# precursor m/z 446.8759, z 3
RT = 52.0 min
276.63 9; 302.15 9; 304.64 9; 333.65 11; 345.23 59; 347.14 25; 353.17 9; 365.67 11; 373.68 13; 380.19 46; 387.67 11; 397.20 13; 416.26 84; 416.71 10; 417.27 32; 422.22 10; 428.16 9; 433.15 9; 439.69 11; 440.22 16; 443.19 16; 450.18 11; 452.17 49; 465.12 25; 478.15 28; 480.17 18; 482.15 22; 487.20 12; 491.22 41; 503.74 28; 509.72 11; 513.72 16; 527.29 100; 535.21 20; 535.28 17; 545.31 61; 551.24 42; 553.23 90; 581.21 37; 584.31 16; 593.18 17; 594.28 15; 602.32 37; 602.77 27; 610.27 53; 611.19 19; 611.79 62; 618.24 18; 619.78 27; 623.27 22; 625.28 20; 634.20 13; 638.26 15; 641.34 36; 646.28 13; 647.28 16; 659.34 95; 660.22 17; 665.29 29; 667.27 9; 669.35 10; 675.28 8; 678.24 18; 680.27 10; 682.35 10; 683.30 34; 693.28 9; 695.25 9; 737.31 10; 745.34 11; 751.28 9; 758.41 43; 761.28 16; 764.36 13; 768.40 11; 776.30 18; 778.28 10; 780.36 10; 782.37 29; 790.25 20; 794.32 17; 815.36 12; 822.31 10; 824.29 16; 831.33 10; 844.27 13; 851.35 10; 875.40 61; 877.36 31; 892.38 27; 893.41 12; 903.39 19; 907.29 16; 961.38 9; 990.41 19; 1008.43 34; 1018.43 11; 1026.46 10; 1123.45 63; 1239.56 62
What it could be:
1. VNVDEVGGEALGR, carrying an aluminium ion in place of three protons (+23.958 Da) at an undetermined site: good, 90%
Taxon: Homo sapiens
Assigned peaks: y3 (345.23), y4 (416.26), y5 (545.31), y6 (602.32), y7 (659.34), y8 (758.41), y10 (1026.46), y10++ (513.72), y12 (1239.56), b4 (452.17), b5 (581.21), b6 (680.27), b7 (737.31), b8 (794.32), y5-H2O (527.29), y6-H2O (584.31), y7-H2O (641.34), y10-H2O (1008.43), b8-H2O (776.30), int NVD[Cation:Al]E (482.15)

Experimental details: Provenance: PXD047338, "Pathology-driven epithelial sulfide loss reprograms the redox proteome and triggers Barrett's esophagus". Origin (species): Homo sapiens. Sample details: material: esophageal biopsy. Protein cleavage by trypsin. Acquisition instrument: timsTOF Pro 2.